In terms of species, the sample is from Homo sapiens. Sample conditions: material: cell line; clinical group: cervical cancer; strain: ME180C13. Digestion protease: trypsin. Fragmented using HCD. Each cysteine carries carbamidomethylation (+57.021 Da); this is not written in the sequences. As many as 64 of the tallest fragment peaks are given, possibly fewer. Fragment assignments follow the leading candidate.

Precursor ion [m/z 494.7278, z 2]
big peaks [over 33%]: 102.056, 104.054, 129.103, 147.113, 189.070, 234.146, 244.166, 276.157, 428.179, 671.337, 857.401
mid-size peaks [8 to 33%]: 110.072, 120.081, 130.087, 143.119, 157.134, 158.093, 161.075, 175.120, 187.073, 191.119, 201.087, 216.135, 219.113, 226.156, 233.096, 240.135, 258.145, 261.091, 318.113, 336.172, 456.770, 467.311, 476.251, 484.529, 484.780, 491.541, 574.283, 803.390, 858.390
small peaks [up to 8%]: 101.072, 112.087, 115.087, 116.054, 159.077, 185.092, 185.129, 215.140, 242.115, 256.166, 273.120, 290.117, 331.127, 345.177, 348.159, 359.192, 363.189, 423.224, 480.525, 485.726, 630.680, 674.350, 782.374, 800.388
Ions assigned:
mz,ion
101.072,Imm-Q
102.056,Imm-E
104.054,Imm-M
129.103,y1-H2O
130.087,y1-NH3
147.113,y1
159.077,internal GE-CO
161.075,a2
185.092,internal PS
187.073,internal GE
189.070,b2
226.156,y2-H2O
244.166,y2
290.117,a3
318.113,b3
331.127,internal SQD
336.172,y6 2+
359.192,y3
428.179,internal PSQD
485.726,precursor-H2O 2+
574.283,y5
671.337,y6
782.374,y7-H2O
800.388,y7
857.401,y8
Leading candidate: MGEPSQDPK, very strong, 99%
Molecular formula: C40H65N11O16S | Theoretical neutral mass: 987.4331 Da | Matched intensity: 57% | Backbone bonds with an ion: 7 of 8 | Protein match: Transforming acidic coiled-coil-containing protein 2 (TACC2, O95359) | Position in protein: 1377-1385 | Organism: Homo sapiens | Neutral mass: 987.441 Da